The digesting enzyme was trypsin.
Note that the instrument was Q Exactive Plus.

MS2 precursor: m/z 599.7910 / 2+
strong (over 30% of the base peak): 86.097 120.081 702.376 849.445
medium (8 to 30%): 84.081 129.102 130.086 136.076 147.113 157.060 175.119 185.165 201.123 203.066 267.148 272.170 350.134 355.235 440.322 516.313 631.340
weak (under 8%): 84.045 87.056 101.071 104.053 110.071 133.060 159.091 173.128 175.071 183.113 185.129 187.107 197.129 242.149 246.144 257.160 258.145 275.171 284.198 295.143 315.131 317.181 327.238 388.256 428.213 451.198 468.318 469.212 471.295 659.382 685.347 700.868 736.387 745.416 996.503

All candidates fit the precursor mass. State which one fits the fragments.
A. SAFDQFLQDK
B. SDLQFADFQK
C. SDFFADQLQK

Candidate C, SDFFADQLQK. Matches (b and y ions) = 1 for A, 4 for B and 9 for C.

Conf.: near certain
Explained peaks:
ion	m/z
y1 +K	147.113
y2 +Q	275.171
y3 +L	388.256
y4 +Q	516.313
y5 +D	631.340
y6 +A	702.376
y7 +F	849.445
b2 +SD	203.066
b3 +F	350.134
y1-H2O	129.102
y1-NH3	130.086
y2-H2O	257.160
y2-NH3	258.145
y6-NH3	685.347
a2	175.071
internal QL	242.149
internal FF-CO	267.148
internal FF	295.143
internal ADQ	315.131
internal ADQL	428.213
imm(Q-NH3)	84.045
imm(K-NH3)	84.081
imm(L/I)	86.097
imm(Q)	101.071
imm(F)	120.081